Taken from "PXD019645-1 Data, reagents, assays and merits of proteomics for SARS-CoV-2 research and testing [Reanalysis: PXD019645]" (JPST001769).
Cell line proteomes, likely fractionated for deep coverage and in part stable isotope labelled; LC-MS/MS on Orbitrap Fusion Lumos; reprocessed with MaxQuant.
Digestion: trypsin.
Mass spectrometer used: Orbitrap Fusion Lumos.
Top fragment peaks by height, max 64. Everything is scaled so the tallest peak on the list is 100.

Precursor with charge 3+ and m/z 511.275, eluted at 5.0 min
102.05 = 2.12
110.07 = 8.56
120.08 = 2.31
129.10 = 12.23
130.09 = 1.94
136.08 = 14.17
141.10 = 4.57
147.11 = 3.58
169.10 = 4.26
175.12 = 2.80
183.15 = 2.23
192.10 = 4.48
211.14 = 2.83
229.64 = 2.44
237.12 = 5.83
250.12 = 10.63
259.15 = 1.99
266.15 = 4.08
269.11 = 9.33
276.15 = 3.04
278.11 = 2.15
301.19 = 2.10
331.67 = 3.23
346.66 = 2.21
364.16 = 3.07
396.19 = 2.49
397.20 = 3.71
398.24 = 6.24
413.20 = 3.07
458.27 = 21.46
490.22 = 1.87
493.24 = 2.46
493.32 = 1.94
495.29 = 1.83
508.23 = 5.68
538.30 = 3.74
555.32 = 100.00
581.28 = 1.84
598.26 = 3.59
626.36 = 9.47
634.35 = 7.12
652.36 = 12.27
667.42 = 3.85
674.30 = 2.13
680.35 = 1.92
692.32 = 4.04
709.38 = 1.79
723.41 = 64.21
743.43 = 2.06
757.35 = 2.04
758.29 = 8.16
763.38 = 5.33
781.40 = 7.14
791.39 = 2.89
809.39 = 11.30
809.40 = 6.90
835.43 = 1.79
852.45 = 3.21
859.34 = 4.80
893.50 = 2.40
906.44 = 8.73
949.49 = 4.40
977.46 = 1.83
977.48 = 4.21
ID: HMKPSVEPAPPVSR
Probability correct: 99%
Modifications: none | Calculated monoisotopic mass: 1530.7977 Da | Share of listed intensity explained: 66% | Bond coverage: 9 of 13 | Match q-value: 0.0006 | Observed mass: 1530.803 Da | Order not shown by the fragments: H1-M2, P4-S5, P11-S13
Peak annotations: y5 555.32, y7 723.41, y4 458.27, a6 652.36, y6 626.36, b2 269.11, b8 906.44, imm(H) 110.07, a7 781.40, b7 809.40, PA-CO internal 141.10, a9 949.49, PA internal 169.10, b9 977.48, PAP internal 266.15, y5-NH3 538.30, b3 397.20, b6-H2O++ 331.67, y8 852.45, PSVE internal 413.20, b7-H2O 791.39, y1 175.12, b7-H2O++ 396.19, y4++ 229.64, imm(E) 102.05, b6 680.35, b5 581.28, y8-NH3 835.43